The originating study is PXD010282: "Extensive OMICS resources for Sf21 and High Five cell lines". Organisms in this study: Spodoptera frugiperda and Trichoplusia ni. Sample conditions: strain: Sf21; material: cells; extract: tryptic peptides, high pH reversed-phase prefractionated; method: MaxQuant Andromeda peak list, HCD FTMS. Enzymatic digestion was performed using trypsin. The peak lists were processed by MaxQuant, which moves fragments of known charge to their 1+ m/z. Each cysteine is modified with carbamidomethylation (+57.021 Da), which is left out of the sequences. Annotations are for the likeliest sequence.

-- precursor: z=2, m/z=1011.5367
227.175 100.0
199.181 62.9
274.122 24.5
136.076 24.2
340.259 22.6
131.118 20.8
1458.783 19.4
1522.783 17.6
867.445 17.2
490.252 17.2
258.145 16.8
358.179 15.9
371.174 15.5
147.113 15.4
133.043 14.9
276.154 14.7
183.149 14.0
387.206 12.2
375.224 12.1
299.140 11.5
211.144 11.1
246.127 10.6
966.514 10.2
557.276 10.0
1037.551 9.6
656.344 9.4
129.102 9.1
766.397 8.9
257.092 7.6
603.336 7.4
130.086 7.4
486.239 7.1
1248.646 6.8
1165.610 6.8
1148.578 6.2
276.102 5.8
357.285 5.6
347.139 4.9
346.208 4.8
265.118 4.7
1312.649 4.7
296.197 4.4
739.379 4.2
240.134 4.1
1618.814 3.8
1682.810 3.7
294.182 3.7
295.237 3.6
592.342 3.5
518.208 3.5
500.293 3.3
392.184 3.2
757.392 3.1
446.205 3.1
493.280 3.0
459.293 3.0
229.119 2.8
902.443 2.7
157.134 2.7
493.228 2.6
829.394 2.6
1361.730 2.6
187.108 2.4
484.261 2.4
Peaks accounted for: y1 (147.113) | y2 (276.154) | y3 (375.224) | y4 (490.252) | y5 (603.336) | y6 (766.397) | y7 (867.445) | y8 (966.514) | y9 (1037.551) | y10 (1165.610) | y11 (1312.649) | y13 (1522.783) | y14 (1682.810) | b2 (227.175) | b3 (340.259) | b4 (500.293) | y1-H2O (129.102) | y1-NH3 (130.086) | y2-H2O (258.145) | y10-NH3 (1148.578) | y11-CH4SO (1248.646) | y12-CH4SO (1361.730) | y13-CH4SO (1458.783) | y14-CH4SO (1618.814) | a2 (199.181) | internal PL-CO (183.149) | internal PL (211.144) | internal ID (229.119) | internal LC-CO (246.127) | internal TY (265.118) | internal LC (274.122) | internal M(ox)Q (276.102) | internal M(ox)QA (347.139) | internal PLM(ox) (358.179) | internal LCP (371.174) | internal ILC (387.206) | internal YID (392.184) | internal M(ox)QAV (446.205) | internal ILCP (484.261) | internal PLM(ox)Q (486.239) | internal TYID (493.228) | internal CPLM(ox) (518.208) | internal PLM(ox)QA (557.276) | internal PLM(ox)QAV (656.344) | immonium C(cam) (133.043) | immonium Y (136.076)
Shortlist:
#1 IILCPLM(ox)QAVTYIDVEK (prob. 99%)
Calculated mass: 2021.0577 Da; Matched intensity: 87%; Bond coverage: 14 of 16; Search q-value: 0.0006; Observed mass: 2021.059 Da; Order not shown by the fragments: P5-L6